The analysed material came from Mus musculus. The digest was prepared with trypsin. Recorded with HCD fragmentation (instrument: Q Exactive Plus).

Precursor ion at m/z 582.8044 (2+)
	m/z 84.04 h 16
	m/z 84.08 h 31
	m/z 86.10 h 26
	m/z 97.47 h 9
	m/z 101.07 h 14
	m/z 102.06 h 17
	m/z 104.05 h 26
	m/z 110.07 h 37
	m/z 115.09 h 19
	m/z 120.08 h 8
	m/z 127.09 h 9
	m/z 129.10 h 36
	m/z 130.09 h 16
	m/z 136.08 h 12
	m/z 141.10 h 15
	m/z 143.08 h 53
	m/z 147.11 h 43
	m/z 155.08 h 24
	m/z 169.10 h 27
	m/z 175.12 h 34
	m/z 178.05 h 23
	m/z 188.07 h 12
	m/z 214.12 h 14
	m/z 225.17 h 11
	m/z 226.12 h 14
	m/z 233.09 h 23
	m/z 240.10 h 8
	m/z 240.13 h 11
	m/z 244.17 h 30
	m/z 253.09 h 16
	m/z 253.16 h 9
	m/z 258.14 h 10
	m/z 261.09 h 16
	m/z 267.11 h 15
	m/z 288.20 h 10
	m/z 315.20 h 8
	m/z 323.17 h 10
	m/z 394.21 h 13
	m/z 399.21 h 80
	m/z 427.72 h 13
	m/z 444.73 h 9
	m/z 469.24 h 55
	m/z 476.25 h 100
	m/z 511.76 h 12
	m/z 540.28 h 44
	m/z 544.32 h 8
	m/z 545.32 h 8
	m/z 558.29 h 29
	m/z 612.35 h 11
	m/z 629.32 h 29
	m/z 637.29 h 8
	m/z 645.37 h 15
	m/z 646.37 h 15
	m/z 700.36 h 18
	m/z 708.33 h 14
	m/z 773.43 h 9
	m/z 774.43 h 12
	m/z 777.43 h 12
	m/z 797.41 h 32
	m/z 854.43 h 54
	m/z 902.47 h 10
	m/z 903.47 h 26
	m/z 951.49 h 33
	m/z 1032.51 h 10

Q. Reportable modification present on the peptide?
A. None to report.

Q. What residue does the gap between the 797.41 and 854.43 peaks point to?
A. gap=57.02; residue=glycine (G); residue mass=57.02

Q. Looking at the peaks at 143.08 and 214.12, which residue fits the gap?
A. The gap is 71.04, which matches alanine (A), residue mass 71.04.

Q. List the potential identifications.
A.
- AAAPGPAAGGEAPK (prob. 0.99)

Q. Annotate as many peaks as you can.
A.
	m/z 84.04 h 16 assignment imm. E-H2O
	m/z 84.08 h 31 assignment imm. K-NH3
	m/z 86.10 h 26 assignment ?
	m/z 97.47 h 9 assignment ?
	m/z 101.07 h 14 assignment ?
	m/z 102.06 h 17 assignment imm. E
	m/z 104.05 h 26 assignment ?
	m/z 110.07 h 37 assignment ?
	m/z 115.09 h 19 assignment a2
	m/z 120.08 h 8 assignment ?
	m/z 127.09 h 9 assignment int PG-CO
	m/z 129.10 h 36 assignment y1-H2O
	m/z 130.09 h 16 assignment y1-NH3
	m/z 136.08 h 12 assignment ?
	m/z 141.10 h 15 assignment int AP-CO
	m/z 143.08 h 53 assignment b2
	m/z 147.11 h 43 assignment y1
	m/z 155.08 h 24 assignment int PG
	m/z 169.10 h 27 assignment int AP
	m/z 175.12 h 34 assignment ?
	m/z 178.05 h 23 assignment ?
	m/z 188.07 h 12 assignment ?
	m/z 214.12 h 14 assignment b3
	m/z 225.17 h 11 assignment ?
	m/z 226.12 h 14 assignment int APG
	m/z 233.09 h 23 assignment ?
	m/z 240.10 h 8 assignment ?
	m/z 240.13 h 11 assignment int AAP
	m/z 244.17 h 30 assignment y2
	m/z 253.09 h 16 assignment ?
	m/z 253.16 h 9 assignment ?
	m/z 258.14 h 10 assignment ?
	m/z 261.09 h 16 assignment ?
	m/z 267.11 h 15 assignment ?
	m/z 288.20 h 10 assignment ?
	m/z 315.20 h 8 assignment y3
	m/z 323.17 h 10 assignment int APGP
	m/z 394.21 h 13 assignment int PGPAA
	m/z 399.21 h 80 assignment y9++
	m/z 427.72 h 13 assignment y10++
	m/z 444.73 h 9 assignment ?
	m/z 469.24 h 55 assignment ?
	m/z 476.25 h 100 assignment y11++
	m/z 511.76 h 12 assignment y12++
	m/z 540.28 h 44 assignment y6-H2O
	m/z 544.32 h 8 assignment ?
	m/z 545.32 h 8 assignment ?
	m/z 558.29 h 29 assignment y6
	m/z 612.35 h 11 assignment ?
	m/z 629.32 h 29 assignment y7
	m/z 637.29 h 8 assignment ?
	m/z 645.37 h 15 assignment ?
	m/z 646.37 h 15 assignment ?
	m/z 700.36 h 18 assignment y8
	m/z 708.33 h 14 assignment ?
	m/z 773.43 h 9 assignment ?
	m/z 774.43 h 12 assignment ?
	m/z 777.43 h 12 assignment ?
	m/z 797.41 h 32 assignment y9
	m/z 854.43 h 54 assignment y10
	m/z 902.47 h 10 assignment ?
	m/z 903.47 h 26 assignment ?
	m/z 951.49 h 33 assignment y11
	m/z 1032.51 h 10 assignment ?